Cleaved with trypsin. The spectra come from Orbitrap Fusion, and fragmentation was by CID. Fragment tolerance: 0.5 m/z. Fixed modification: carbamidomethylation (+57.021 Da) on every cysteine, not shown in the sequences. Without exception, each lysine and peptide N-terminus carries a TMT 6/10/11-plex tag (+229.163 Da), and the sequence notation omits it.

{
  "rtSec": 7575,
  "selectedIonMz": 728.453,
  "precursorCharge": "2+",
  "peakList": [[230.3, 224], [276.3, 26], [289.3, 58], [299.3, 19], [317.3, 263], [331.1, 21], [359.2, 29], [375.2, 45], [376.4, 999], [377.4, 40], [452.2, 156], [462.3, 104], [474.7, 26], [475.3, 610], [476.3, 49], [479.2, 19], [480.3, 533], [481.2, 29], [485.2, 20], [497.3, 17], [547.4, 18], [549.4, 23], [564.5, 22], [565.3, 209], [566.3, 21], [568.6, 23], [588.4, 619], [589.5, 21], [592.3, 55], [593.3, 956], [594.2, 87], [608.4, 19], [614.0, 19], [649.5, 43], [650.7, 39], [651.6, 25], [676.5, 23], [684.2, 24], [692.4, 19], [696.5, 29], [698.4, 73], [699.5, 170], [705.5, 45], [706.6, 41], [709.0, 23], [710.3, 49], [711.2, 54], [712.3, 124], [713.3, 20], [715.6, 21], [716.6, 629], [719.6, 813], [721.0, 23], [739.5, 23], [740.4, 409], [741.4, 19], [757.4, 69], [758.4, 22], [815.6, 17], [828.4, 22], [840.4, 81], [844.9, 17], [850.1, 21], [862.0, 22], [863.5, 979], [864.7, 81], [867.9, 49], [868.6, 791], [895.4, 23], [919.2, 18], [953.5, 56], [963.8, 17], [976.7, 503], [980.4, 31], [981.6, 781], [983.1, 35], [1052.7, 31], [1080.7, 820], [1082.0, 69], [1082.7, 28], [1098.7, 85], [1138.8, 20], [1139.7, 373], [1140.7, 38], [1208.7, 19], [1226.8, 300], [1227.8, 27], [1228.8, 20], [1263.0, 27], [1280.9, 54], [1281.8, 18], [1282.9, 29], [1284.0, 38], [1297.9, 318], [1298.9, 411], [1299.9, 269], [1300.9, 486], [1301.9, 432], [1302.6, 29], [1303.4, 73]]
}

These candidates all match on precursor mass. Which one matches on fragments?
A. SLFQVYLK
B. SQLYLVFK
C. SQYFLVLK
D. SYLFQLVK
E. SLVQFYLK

Select D (SYLFQLVK). Ion types: b and y; matched: 5 for A, 5 for B, 7 for C, 15 for D and 4 for E.

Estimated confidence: almost certain
Fragment ions:
a1 289.3
b1 317.3
y1 376.4
y1 13C 377.4
a2 452.2
b2-18 462.3
y2 475.3
y2 13C 476.3
b2 480.3
b2 13C 481.2
a3 565.3
y3 588.4
y3 13C 589.5
b3 593.3
b3 13C 594.2
y4-17 699.5
a4 712.3
y4 716.6
precursor-18^2 719.6
b4 740.4
b4 13C 741.4
a5 840.4
y5 863.5
y5 13C 864.7
b5 868.6
y6 976.7
b6 981.6
a7 1052.7
b7 1080.7
y7 1139.7
y7 13C 1140.7